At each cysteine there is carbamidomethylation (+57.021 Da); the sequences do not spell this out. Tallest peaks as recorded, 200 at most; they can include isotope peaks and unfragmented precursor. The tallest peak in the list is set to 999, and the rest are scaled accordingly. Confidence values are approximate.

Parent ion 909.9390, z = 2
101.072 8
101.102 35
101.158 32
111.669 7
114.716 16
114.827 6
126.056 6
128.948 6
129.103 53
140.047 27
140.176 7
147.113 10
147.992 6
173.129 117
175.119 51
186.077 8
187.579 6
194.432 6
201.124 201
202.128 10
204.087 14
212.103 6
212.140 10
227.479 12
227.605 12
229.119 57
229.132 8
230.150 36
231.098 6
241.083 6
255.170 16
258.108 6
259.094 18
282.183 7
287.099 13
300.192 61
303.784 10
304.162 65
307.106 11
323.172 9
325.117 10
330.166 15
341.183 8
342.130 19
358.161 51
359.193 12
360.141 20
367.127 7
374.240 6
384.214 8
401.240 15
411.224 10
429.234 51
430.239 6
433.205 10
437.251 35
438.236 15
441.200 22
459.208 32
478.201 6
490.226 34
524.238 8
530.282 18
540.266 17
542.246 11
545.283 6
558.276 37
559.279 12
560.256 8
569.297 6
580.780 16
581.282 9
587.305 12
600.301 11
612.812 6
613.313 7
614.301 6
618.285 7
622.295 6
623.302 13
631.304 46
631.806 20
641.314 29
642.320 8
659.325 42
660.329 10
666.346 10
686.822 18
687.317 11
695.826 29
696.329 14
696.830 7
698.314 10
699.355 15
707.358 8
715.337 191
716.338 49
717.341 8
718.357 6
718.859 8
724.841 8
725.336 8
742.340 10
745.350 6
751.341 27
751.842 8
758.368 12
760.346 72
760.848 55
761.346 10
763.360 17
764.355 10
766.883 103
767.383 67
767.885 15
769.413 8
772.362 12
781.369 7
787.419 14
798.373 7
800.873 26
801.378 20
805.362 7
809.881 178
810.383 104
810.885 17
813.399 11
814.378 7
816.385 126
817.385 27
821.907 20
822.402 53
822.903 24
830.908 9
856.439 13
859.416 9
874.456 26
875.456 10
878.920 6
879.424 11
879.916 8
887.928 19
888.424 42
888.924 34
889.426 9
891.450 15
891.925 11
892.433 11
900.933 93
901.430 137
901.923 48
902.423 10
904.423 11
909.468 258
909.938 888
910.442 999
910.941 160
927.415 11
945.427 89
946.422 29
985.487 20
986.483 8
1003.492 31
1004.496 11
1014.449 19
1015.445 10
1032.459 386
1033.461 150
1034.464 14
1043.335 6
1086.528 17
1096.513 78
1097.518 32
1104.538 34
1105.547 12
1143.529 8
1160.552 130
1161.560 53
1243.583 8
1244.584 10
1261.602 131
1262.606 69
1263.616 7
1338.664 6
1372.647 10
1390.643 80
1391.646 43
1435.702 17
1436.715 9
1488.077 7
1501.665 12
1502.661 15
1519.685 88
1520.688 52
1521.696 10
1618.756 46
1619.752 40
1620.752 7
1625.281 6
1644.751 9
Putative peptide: TVVEETKSETPQGEER (secure)
Modified residues: none
Formula: C74H123N21O32
Monoisotopic mass: 1817.8643 Da
Bond coverage: 15 of 15
Protein: Glutamic acid-rich protein-like (LOC116293607, A0A6P8HPD5)
Measured neutral mass: 1817.863 Da
Order not fixed by the main ion series: none
Assignments: 910.442 -> precursor++ iso1, 909.938 -> precursor++, 1032.459 -> y9, 201.124 -> b2, 715.337 -> y6, 809.881 -> y14++, 910.941 -> precursor++ iso2, 1033.461 -> y9 iso1, 901.430 -> precursor-NH3++, 1261.602 -> y11, 1160.552 -> y10, 816.385 -> y7, 173.129 -> a2, 810.383 -> y14++ iso1, 900.933 -> precursor-H2O++, 945.427 -> y8, 1519.685 -> y13, 1390.643 -> y12, 760.346 -> y13++, 1262.606 -> y11 iso1, 304.162 -> y2, 300.192 -> b3, 229.119 -> int VE, 760.848 -> y13++ iso1, 1161.560 -> y10 iso1, 1520.688 -> y13 iso1, 429.234 -> b4, 358.161 -> int VEE, 175.119 -> y1, 716.338 -> y6 iso1, 1618.756 -> y14, 631.304 -> y11++, 1391.646 -> y12 iso1, 659.325 -> b6, 1619.752 -> y14 iso1, 558.276 -> b5, 230.150 -> int TK, 1104.538 -> b10, 490.226 -> y4, 459.208 -> int VEET, 1003.492 -> b9, 641.314 -> b6-H2O, 695.826 -> y12++, 817.385 -> y7 iso1, 751.341 -> y13-H2O++, 800.873 -> y14-H2O++, 874.456 -> b8, 360.141 -> int EET, 801.378 -> y14-H2O++ iso1, 985.487 -> b9-H2O, 631.806 -> y11++ iso1, 342.130 -> int EET-H2O, 1014.449 -> y9-H2O, 259.094 -> int EE, 686.822 -> y12-H2O++, 530.282 -> a5, 540.266 -> b5-H2O, 810.885 -> y14++ iso2, 1086.528 -> b10-H2O, 580.780 -> y10++, 401.240 -> a4, 1502.661 -> y13-NH3, 1034.464 -> y9 iso2, 696.329 -> y12++ iso1, 787.419 -> b7, 856.439 -> b8-H2O, 559.279 -> b5 iso1, 758.368 -> b14++, 1105.547 -> b10 iso1, 1501.665 -> y13-H2O, 359.193 -> int ETK, 687.317 -> y12-H2O++ iso1, 1004.496 -> b9 iso1, 927.415 -> y8-H2O, 875.456 -> b8 iso1, 761.346 -> y13++ iso2, 1521.696 -> y13 iso2, 1244.584 -> y11-NH3, 1015.445 -> y9-H2O iso1, 411.224 -> b4-H2O, 202.128 -> b2 iso1, 212.140 -> int TK-H2O, 698.314 -> y6-NH3, 660.329 -> b6 iso1, 433.205 -> y3, 581.282 -> y10++ iso1, 1644.751 -> b15, 859.416 -> y15++, 769.413 -> b7-H2O, 101.072 -> immonium Q, 341.183 -> int ETK-H2O, 642.320 -> b6-H2O iso1, 1143.529 -> y10-NH3, 717.341 -> y6 iso2, 1243.583 -> y11-H2O, 986.483 -> b9-H2O iso1, 751.842 -> y13-H2O++ iso1, 696.830 -> y12++ iso2, 1620.752 -> y14 iso2, 798.373 -> y7-H2O, 282.183 -> b3-H2O, 1263.616 -> y11 iso2, 618.285 -> y5, 814.378 -> b15-NH3++, 622.295 -> y11-H2O++, 241.083 -> int EE-H2O, 231.098 -> int ET, 430.239 -> b4 iso1

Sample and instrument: Biological source: Actinia fragacea. Experimental condition: extract: SDT buffer protein extract, trypsin digest. Proteins were cut into peptides with trypsin. Instrument: Q Exactive HF, HCD.